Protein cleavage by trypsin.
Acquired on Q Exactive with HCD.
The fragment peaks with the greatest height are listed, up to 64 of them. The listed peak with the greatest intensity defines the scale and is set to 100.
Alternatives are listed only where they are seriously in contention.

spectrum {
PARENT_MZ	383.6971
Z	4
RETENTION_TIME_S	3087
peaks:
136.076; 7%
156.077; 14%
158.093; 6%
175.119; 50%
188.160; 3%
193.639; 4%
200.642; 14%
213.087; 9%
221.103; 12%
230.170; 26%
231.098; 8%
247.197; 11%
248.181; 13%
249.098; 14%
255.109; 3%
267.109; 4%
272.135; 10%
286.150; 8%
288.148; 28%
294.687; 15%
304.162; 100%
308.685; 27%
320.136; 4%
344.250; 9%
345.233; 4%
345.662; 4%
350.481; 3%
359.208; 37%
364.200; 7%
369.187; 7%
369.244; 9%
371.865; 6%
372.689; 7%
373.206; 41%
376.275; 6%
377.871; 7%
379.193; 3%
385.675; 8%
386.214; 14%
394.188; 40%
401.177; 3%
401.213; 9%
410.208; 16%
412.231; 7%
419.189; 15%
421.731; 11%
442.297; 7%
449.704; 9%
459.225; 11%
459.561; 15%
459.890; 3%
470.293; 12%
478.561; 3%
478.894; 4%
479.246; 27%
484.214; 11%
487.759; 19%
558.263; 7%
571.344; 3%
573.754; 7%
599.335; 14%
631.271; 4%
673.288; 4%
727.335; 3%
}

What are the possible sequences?
(+229.16)-RTEEPDRDER
Probability: 99%

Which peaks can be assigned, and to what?
ion	m/z
y2	304.16
y1	175.12
b4^2+	373.21
y6^2+	394.19
y4^2+	288.15
b3^2+	308.69
b6^2+	479.25
cleaved tag	230.17
b8^3+	410.21
y3	419.19
b3-NH3	599.34
b2-NH3	470.29
int PDRD	484.21
b5^2+	421.73
int DR	272.14
int PD	213.09
y7-H2O^2+	449.70
int TE	231.10
y2-H2O	286.15
y6-NH3^2+	385.68
b4-H2O^2+	364.20
int PDR	369.19
y9^2+	573.75
y4-NH3	558.26
b7^3+	371.87
y1-NH3	158.09
y5^2+	345.66
y5-NH3	673.29
b1^2+	193.64
precursor-H2O^4+	379.19
y3-H2O	401.18

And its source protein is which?
Luc7-like protein 3 (LUC7L3, O95232), residues 237 to 246.